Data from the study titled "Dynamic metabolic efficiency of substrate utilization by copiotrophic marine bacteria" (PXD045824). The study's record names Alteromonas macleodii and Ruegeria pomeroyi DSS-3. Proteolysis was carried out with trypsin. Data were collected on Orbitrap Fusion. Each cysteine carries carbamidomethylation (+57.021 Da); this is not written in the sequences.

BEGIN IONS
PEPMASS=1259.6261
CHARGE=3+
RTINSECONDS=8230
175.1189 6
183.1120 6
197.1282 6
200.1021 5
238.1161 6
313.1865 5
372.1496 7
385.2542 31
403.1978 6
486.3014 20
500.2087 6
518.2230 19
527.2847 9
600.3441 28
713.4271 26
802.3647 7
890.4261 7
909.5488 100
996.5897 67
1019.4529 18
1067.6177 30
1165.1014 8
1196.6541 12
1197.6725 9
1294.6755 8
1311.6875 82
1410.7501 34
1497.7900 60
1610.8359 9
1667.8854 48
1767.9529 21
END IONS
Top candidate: LSAPSAFDTETFMDGQAQLVGLSVDEASPVINTPLR
Chance of being right: 0.90
Modifications: none
Elemental formula: C165H262N42O57S
Calculated monoisotopic mass: 3775.8615 Da
Precursor mass error: -1.3 ppm
Matched intensity: 91%
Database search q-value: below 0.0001
Protein: Trk system potassium uptake protein TrkA (trkA, Q5LRP2)
Protein positions: 138-173
Observed mass: 3775.856 Da
Order not shown by the fragments: L1-A6, F7-T9, T11-V20, G21-L22, P29-V30, P34-L35
Peak labels: 909.5488 = y8, 1311.6875 = y12, 996.5897 = y9, 1497.7900 = y14, 1667.8854 = y16, 1410.7501 = y13, 385.2542 = y3, 1067.6177 = y10, 600.3441 = y5, 713.4271 = y6, 486.3014 = y4, 518.2230 = internal PSAFD, 1019.4529 = b10, 1196.6541 = y11, 527.2847 = b6, 1294.6755 = y12-17, 890.4261 = b9, 372.1496 = internal DGQA, 403.1978 = internal PSAF, 197.1282 = internal PV, 183.1120 = b2-18, 175.1189 = y1, 200.1021 = internal QA, 313.1865 = internal AQL